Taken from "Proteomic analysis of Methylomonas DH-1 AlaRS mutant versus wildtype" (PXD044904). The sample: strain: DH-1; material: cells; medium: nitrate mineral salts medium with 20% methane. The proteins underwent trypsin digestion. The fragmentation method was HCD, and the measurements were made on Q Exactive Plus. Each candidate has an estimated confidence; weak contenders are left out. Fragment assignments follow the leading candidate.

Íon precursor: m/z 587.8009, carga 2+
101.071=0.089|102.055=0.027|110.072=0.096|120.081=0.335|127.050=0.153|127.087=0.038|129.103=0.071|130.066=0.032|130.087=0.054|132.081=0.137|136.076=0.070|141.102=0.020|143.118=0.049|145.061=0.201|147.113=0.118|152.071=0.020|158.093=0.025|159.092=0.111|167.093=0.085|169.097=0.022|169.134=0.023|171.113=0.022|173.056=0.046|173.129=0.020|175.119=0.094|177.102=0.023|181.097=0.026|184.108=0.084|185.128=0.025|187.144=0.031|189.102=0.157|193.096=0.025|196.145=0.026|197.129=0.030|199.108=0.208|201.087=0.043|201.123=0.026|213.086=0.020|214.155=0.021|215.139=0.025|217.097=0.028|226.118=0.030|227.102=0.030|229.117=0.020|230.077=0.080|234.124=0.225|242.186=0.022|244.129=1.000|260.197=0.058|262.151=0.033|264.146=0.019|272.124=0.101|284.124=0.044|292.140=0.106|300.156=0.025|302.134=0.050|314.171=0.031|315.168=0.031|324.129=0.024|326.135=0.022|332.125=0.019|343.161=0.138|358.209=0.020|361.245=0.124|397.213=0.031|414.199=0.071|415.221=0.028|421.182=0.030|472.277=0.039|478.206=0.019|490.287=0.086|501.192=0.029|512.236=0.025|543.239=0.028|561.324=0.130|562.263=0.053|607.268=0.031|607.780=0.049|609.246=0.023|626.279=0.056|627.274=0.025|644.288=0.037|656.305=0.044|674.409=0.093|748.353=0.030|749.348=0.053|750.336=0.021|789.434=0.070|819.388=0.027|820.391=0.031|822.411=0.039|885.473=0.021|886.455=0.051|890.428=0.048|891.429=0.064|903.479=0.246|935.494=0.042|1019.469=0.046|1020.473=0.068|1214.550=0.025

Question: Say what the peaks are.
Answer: 147.113 y1 +K; 260.197 y2 +I; 361.245 y3 +T; 490.287 y4 +E; 561.324 y5 +A; 674.409 y6 +L; 789.434 y7 +D; 903.479 y8 +N; 173.056 b1 +(+57.02)-D; 272.124 b2 +V; 501.192 b4 +ND; 129.103 y1-H2O; 130.087 y1-NH3; 242.186 y2-H2O; 472.277 y4-H2O; 885.473 y8-H2O; 886.455 y8-NH3; 145.061 a1; 244.129 a2; 284.124 internal AET-H2O; 300.156 internal DLA; 302.134 internal AET; 314.171 internal LAE; 343.161 internal NDL; 414.199 internal NDLA; 415.221 internal LAET; 102.055 imm E

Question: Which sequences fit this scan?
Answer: {"(+57.02)-DVNDLAETIK": "85%"}